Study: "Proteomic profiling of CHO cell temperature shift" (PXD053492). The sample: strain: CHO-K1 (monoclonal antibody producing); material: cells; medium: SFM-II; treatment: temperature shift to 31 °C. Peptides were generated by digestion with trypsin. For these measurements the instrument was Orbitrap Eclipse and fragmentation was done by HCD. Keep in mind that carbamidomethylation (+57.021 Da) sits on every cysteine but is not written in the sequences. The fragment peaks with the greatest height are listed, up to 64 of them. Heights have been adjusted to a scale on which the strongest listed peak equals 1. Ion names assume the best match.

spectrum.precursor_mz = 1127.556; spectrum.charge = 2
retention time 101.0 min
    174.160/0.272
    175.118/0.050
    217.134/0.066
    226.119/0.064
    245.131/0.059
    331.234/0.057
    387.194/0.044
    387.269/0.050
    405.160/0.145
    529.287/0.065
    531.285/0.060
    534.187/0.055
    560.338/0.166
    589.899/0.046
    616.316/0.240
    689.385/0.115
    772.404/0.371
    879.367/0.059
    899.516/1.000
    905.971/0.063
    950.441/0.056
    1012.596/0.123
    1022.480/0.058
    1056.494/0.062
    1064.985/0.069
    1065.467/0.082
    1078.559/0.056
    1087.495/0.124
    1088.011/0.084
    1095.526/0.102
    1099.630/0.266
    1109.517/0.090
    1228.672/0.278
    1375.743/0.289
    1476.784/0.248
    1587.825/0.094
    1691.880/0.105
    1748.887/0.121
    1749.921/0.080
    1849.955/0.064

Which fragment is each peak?
331.234 y3 +ALK | 560.338 y5 +TQ | 689.385 y6 +E | 899.516 y8 +PL | 1012.596 y9 +L | 1099.630 y10 +S | 1228.672 y11 +E | 1375.743 y12 +F | 1476.784 y13 +T | 1691.880 y15 +SQ | 1748.887 y16 +G | 1849.955 y17 +T | 245.131 b2 +LM | 405.160 b3 +C | 879.367 b8 | 1587.825 y14-NH3 | 217.134 a2

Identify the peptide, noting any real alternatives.
LMCTGSQTFESLPLETQALK (prob. 99%)

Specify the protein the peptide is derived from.
Elongation factor-like GTPase 1 (Efl1, A0A9J7FRL8), residues 377 to 396; the same sequence is also encoded elsewhere (other genes: 3).